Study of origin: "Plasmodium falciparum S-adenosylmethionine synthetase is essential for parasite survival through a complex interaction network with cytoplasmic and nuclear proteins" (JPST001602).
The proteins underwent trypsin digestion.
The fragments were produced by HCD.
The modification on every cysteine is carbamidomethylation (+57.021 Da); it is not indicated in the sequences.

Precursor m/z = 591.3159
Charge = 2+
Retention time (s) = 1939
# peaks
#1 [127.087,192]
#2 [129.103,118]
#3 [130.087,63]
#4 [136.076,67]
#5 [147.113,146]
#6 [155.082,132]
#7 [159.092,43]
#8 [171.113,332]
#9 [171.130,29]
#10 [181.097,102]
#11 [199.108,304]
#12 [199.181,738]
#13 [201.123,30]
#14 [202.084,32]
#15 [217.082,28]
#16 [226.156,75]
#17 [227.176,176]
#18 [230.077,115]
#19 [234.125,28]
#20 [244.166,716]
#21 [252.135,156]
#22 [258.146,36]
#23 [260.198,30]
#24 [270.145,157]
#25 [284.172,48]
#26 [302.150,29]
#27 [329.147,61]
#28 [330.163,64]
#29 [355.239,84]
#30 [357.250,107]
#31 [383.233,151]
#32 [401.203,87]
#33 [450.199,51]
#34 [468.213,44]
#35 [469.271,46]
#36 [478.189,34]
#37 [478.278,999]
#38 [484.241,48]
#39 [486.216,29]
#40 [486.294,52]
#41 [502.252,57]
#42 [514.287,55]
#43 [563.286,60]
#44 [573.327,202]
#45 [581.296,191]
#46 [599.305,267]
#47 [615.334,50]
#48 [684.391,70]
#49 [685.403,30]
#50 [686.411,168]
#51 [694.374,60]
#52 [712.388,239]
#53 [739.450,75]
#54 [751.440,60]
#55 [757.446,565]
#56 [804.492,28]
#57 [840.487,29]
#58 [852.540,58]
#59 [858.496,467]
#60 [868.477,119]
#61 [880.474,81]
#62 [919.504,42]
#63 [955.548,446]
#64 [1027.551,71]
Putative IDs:
  GPFEYQSLLK - 90%
Elemental formula: C56H84N12O16 | Theoretical neutral mass: 1180.6128 Da | Precursor error: +3.7 ppm | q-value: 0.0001 | Order not shown by the fragments: G1-P2, Y5-L8
Matched peaks:
- a2, 127.087
- y1-H2O, 129.103
- y1-NH3, 130.087
- imm(Y), 136.076
- y1, 147.113
- b2, 155.082
- y2, 260.198
- b3, 302.150
- y6, 751.440
- y7, 880.474
- y8, 1027.551
Probably co-isolated: LLPTAISEIPK, charge 2, m/z 591.36; its peaks: b2 227.176, y2 244.166, y3 357.250, y4 486.294, y5 573.327, y6 686.411, y7 757.446, y8 858.496, y9 955.548